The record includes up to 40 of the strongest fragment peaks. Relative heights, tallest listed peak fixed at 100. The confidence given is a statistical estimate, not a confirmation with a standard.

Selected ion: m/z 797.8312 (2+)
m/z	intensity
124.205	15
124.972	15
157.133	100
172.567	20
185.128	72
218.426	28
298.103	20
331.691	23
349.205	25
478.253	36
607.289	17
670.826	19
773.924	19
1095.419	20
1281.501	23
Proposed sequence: ALEGEDEDEEETTK
ID confidence: 0.90
Also possible: none
PTMs: none
Formula: C63H99N15O33
Calculated mass: 1593.6530 Da
Share of listed intensity explained: 65%
Backbone bonds with an ion: 6 of 13
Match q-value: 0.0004
Precursor neutral mass: 1593.648 Da
Annotated peaks:
- 157.13: a2
- 185.13: b2
- 349.21: y3
- 478.25: y4
- 607.29: y5
- 1095.42: y9
- 1281.50: y11

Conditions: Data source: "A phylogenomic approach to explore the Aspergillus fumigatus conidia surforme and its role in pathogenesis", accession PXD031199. For digestion, trypsin was used. The mass spectrometer used for acquisition was Q Exactive HF.